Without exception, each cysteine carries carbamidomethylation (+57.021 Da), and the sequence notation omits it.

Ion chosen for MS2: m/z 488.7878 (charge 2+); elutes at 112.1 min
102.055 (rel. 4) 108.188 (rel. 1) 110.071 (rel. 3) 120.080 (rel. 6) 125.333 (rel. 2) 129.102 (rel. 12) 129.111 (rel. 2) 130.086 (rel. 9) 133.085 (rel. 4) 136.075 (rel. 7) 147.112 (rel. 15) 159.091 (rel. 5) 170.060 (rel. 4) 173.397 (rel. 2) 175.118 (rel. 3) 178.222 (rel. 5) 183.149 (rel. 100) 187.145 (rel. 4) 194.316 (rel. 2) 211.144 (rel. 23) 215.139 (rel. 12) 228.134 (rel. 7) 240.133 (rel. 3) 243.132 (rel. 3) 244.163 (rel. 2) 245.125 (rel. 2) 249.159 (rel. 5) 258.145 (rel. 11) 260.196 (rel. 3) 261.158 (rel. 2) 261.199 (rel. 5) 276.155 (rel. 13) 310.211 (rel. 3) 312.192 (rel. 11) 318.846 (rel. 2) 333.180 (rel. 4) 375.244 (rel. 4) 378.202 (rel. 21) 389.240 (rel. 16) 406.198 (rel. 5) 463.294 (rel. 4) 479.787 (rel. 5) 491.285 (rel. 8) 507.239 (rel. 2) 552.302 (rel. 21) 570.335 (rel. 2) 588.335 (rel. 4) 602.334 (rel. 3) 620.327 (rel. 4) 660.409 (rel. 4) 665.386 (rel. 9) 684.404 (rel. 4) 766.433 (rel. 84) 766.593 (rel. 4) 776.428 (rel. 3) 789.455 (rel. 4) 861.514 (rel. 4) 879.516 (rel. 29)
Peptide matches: {"PITLYLEK": "99%"}
Mods: none; Calculated mass: 975.5641 Da; Matched intensity: 79%; Bonds covered: 7 of 7; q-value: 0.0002; Measured neutral mass: 975.561 Da; Residues the ladder does not order: none
Peak assignments:
mz,ion
183.149,a2+
766.433,y6+
879.516,y7+
211.144,b2+
552.302,y4+
378.202,internal-TLY
389.240,y3+
147.112,y1+
276.155,y2+
215.139,internal-IT
129.102,y1-H2O+
258.145,y2-H2O+
312.192,b3+
665.386,y5+
130.086,y1-NH3+
491.285,internal-ITLY
136.075,Y immonium
479.787,precursor-H2O++
406.198,internal-YLE
861.514,y7-H2O+
187.145,internal-IT-CO
588.335,b5+
102.055,E immonium
243.132,internal-LE

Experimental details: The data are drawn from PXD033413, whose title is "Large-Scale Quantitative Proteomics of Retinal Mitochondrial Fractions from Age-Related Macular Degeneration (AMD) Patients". organism=Homo sapiens. The sample: material: retinal pigment epithelium, organelle-enriched fraction; clinical group: no AMD (Minnesota Grading System stage 1). The proteins underwent trypsin digestion. These spectra were measured on Orbitrap Fusion Lumos.